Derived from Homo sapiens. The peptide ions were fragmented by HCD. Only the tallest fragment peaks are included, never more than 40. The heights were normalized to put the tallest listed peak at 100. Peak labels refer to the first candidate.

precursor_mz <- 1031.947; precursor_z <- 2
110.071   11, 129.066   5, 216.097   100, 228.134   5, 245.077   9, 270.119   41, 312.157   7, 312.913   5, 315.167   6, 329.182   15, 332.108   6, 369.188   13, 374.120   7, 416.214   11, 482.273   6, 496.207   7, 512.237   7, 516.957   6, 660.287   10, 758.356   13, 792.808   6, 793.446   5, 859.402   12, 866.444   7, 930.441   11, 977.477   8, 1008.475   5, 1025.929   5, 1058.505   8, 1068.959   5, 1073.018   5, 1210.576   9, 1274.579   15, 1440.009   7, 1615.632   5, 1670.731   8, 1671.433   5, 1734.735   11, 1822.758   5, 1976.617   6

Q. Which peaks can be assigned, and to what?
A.
ion	m/z
y2 +HN	270.119
y3 +V	369.188
y4 +L	482.273
y6 +EM[Oxidation]	758.356
y7 +T	859.402
y8 +A	930.441
y9 +Q	1058.505
y11 +SE	1274.579
y15	1734.735
b2 +TN	216.097
b3 +I	329.182
b4 +S	416.214
b6 +DE	660.287
y8-CH4SO	866.444
y11-CH4SO	1210.576
y15-CH4SO	1670.731
b3-NH3	312.157
internal NI	228.134
internal DE	245.077
internal NIS	315.167
internal SDE	332.108
internal DEE	374.120
imm H	110.071

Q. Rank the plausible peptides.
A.
- TNISDEESEQATEM[Oxidation]LVHN - very strong, 99%

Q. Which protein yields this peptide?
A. Vinculin (VCL, P18206), residues 1077 to 1094.